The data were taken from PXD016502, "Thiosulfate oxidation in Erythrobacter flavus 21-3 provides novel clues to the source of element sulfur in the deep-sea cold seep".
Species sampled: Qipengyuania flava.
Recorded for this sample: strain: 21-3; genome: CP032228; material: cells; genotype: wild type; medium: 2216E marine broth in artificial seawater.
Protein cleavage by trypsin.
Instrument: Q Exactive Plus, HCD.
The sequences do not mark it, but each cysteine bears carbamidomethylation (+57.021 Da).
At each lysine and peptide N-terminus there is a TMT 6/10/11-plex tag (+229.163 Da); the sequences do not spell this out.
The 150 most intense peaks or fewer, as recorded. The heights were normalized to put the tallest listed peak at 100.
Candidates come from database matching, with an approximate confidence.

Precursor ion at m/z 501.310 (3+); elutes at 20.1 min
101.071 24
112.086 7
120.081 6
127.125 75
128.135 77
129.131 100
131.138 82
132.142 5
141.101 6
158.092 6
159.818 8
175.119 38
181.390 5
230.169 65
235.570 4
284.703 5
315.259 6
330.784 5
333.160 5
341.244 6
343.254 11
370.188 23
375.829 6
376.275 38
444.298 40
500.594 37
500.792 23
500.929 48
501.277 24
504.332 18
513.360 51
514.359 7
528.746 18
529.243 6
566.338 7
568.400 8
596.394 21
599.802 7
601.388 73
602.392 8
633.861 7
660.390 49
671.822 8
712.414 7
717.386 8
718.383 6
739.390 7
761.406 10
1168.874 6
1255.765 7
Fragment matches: {"376.275": "y1 +K", "504.332": "y2 +Q", "601.388": "y3 +P", "343.254": "b1 +L", "513.360": "b3 +IG", "660.390": "b4 +M(ox)", "712.414": "y4-17", "596.394": "b4-64", "315.259": "a1", "101.071": "Imm-Q", "230.169": "tag ion", "127.125": "reporter ion", "128.135": "reporter ion", "129.131": "reporter ion", "131.138": "reporter ion", "132.142": "reporter ion iso1", "514.359": "b3 iso1", "602.392": "y3 iso1"}
Candidates, best first:
* LIGM(ox)IQPQK (99%)
Share of listed intensity explained: 64%
Bonds covered: 6 of 8
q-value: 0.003